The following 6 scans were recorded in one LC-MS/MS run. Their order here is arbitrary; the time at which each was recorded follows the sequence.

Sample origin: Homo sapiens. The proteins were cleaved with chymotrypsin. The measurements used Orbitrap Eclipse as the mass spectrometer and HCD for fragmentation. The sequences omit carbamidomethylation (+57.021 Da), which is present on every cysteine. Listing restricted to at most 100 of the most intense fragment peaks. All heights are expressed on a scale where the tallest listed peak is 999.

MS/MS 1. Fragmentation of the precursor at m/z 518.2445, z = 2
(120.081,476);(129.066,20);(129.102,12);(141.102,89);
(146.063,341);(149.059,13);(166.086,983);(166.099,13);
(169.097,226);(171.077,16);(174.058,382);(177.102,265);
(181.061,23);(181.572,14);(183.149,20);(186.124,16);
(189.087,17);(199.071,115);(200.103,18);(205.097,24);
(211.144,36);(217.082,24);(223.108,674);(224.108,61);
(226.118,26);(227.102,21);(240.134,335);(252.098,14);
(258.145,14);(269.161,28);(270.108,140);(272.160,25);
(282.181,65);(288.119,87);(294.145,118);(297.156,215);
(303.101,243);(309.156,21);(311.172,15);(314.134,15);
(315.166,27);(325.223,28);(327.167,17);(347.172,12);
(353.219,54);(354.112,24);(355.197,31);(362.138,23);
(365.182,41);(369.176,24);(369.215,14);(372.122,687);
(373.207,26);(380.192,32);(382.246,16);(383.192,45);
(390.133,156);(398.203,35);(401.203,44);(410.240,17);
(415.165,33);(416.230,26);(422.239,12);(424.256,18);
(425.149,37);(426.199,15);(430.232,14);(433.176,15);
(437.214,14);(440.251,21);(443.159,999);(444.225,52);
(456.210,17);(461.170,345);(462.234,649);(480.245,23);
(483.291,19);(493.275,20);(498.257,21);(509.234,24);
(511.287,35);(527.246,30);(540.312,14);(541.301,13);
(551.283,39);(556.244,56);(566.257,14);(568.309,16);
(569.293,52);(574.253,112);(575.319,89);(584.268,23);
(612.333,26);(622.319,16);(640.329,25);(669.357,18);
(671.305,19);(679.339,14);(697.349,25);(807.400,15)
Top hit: (ac)-MESALPAAGF - very strong
Peak identities: 120.08 = imm(F), 129.07 = internal AG, 141.10 = internal PA-28, 146.06 = a1, 166.09 = y1, 169.10 = internal PA, 174.06 = b1, 183.15 = internal LP-28, 189.09 = internal ES-28, 199.07 = internal ES-18, 200.10 = internal AAG, 205.10 = y2-18, 211.14 = internal LP, 217.08 = internal ES, 223.11 = y2, 240.13 = internal PAA, 270.11 = internal ESA-18, 272.16 = internal SAL, 282.18 = internal ALP, 288.12 = internal ESA, 294.15 = y3, 297.16 = internal PAAG, 303.10 = b2, 347.17 = y4-18, 353.22 = internal ALPA, 362.14 = a3, 365.18 = y4, 369.22 = internal SALP, 372.12 = b3-18, 390.13 = b3, 401.20 = internal ESAL, 433.18 = a4, 443.16 = b4-18, 461.17 = b4, 462.23 = y5, 509.23 = precursor-18^2, 556.24 = b5-18, 574.25 = b5, 575.32 = y6, 671.31 = b6
Elution time: 102.9 minutes

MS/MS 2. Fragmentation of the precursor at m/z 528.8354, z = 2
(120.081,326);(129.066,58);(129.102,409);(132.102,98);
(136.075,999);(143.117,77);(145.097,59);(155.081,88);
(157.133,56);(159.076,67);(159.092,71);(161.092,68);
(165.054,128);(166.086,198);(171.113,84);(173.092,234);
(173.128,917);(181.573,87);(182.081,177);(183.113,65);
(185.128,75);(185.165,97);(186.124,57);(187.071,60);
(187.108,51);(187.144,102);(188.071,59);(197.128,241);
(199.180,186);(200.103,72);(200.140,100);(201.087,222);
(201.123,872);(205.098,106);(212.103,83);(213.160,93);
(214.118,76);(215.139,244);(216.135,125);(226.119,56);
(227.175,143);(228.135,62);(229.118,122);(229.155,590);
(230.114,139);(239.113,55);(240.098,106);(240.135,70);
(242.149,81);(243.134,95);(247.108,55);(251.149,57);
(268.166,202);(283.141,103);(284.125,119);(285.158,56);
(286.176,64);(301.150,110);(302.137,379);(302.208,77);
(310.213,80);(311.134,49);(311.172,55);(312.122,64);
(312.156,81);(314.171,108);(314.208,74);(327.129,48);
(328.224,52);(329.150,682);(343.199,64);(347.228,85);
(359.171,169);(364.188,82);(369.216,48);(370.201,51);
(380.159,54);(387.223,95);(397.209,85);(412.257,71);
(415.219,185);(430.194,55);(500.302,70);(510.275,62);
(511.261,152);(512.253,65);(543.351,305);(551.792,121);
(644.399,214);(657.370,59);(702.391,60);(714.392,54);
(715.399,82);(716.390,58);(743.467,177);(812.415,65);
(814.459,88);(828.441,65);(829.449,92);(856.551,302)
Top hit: TVIVTPVSKL - very strong
Peak identities: 132.10 = y1, 173.13 = a2, 183.11 = b2-18, 201.12 = b2, 314.21 = b3, 347.23 = y3, 412.26 = internal PVSK, 543.35 = y5, 644.40 = y6, 743.47 = y7, 856.55 = y8
Elution time: 68.8 minutes

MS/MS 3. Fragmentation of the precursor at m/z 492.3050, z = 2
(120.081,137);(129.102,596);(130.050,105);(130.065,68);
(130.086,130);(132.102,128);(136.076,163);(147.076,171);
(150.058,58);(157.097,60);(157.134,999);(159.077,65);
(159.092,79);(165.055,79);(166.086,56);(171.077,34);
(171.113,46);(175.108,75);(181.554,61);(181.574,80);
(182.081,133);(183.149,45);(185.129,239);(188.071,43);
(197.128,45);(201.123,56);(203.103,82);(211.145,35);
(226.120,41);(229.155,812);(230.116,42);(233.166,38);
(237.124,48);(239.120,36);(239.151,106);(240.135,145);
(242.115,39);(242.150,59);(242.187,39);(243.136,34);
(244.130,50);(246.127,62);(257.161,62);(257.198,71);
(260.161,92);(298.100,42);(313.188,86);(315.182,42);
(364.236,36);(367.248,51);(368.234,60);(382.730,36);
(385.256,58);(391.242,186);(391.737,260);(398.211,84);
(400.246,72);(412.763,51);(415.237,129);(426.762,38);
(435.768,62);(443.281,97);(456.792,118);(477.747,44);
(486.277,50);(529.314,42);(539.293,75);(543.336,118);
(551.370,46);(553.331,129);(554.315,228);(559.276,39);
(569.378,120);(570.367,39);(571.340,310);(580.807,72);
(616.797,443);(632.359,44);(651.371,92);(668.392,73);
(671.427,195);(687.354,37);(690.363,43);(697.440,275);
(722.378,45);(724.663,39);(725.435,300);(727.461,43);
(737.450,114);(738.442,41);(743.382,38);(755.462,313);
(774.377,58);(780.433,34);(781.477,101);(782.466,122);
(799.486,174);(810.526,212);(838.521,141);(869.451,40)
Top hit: AIQKKWPL - very strong
Peak identities: 132.10 = y1, 157.13 = a2, 159.09 = imm(W), 185.13 = b2, 211.15 = y2-18, 229.16 = y2, 313.19 = b3, 385.26 = internal QKK, 391.74 = y6-17^2, 400.25 = y6^2, 415.24 = y3, 426.76 = b7^2, 443.28 = internal KKW, 456.79 = y7^2, 543.34 = y4, 551.37 = b5-18, 569.38 = b5, 571.34 = internal QKKW, 671.43 = y5, 727.46 = a6, 737.45 = b6-18, 738.44 = b6-17, 755.46 = b6, 782.47 = y6-17, 799.49 = y6
Elution time: 44.4 minutes

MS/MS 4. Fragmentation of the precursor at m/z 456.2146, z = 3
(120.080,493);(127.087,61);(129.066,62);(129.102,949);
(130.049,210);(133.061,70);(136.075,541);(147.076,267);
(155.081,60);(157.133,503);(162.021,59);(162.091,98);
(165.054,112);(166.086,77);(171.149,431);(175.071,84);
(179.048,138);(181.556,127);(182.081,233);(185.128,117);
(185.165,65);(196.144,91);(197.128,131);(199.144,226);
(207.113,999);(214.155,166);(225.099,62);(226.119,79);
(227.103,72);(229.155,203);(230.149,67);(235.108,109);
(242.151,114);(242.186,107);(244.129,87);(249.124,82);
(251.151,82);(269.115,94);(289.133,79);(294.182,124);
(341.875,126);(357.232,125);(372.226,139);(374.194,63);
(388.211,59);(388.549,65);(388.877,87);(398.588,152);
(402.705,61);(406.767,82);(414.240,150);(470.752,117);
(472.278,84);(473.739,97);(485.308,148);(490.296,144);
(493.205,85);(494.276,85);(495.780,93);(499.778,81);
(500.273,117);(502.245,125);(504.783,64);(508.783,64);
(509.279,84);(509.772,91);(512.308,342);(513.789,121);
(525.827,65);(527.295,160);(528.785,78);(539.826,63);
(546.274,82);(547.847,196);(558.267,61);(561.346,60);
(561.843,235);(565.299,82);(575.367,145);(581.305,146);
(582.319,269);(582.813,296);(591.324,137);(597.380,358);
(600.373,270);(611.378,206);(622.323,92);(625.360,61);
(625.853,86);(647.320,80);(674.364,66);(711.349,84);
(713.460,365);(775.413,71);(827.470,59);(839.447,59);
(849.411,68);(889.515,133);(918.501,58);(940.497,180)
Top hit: SFEGPEKVHSSY - very strong
Peak identities: 120.08 = imm(F), 136.08 = imm(Y), 182.08 = y1, 207.11 = a2, 235.11 = b2, 269.12 = y2, 473.74 = y8^2, 493.21 = y4, 502.25 = y9^2, 849.41 = y7
Elution time: 28.6 minutes

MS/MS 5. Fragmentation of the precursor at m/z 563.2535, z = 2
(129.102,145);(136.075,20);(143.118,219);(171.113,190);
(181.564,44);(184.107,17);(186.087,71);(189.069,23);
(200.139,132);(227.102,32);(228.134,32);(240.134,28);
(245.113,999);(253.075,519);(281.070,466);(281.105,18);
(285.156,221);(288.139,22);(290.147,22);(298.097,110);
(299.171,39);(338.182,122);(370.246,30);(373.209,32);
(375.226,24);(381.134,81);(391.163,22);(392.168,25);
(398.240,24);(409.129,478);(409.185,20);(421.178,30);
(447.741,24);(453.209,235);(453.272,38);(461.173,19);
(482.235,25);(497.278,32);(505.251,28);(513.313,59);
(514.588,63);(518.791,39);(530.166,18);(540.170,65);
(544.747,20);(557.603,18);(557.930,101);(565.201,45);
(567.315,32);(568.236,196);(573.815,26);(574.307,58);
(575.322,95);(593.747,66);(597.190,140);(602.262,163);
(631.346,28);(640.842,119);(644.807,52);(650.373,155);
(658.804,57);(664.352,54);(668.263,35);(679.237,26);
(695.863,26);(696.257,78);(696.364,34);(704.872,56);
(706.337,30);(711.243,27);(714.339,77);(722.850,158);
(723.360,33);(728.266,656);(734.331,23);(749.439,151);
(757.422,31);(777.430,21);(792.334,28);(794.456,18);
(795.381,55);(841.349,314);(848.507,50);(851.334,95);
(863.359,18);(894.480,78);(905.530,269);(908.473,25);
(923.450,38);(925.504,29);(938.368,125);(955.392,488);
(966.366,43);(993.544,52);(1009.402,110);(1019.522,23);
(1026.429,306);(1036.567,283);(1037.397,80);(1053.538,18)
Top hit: VANLCDDRY - very strong
Peak identities: 136.08 = imm(Y), 143.12 = a2, 171.11 = b2, 285.16 = b3, 299.17 = internal ANL, 338.18 = y2, 370.25 = a4, 398.24 = b4, 421.18 = y6^2, 453.21 = y3, 568.24 = y4, 711.24 = y5-17, 728.27 = y5, 841.35 = y6, 938.37 = y7-17, 955.39 = y7, 1009.40 = y8-17, 1026.43 = y8
Elution time: 31.2 minutes

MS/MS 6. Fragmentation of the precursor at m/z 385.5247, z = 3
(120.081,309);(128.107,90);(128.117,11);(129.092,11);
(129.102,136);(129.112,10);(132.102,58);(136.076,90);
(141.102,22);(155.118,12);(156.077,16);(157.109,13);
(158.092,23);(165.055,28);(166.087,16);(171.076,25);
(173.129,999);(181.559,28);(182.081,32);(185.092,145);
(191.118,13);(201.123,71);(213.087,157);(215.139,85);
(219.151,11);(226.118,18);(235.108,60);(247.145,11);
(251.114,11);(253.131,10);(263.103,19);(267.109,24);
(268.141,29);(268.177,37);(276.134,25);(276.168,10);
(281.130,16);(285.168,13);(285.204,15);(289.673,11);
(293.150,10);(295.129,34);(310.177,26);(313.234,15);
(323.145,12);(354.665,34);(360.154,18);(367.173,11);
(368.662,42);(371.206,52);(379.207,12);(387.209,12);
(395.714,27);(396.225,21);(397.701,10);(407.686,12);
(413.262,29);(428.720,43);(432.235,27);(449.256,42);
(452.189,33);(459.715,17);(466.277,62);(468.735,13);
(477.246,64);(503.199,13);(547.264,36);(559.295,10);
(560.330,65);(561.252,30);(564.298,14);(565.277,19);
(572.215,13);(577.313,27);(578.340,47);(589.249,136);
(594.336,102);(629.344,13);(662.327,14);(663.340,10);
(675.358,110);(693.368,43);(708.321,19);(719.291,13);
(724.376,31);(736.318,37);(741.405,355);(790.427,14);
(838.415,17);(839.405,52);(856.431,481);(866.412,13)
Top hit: NAHEHFVTSL - very strong
Peak identities: 120.08 = imm(F), 132.10 = y1, 158.09 = a2, 201.12 = y2-18, 295.13 = b5^2, 323.15 = b3, 368.66 = b6^2, 452.19 = b4, 459.72 = b8-18^2, 561.25 = a5, 589.25 = b5, 708.32 = a6, 719.29 = b6-17, 736.32 = b6
Elution time: 40.1 minutes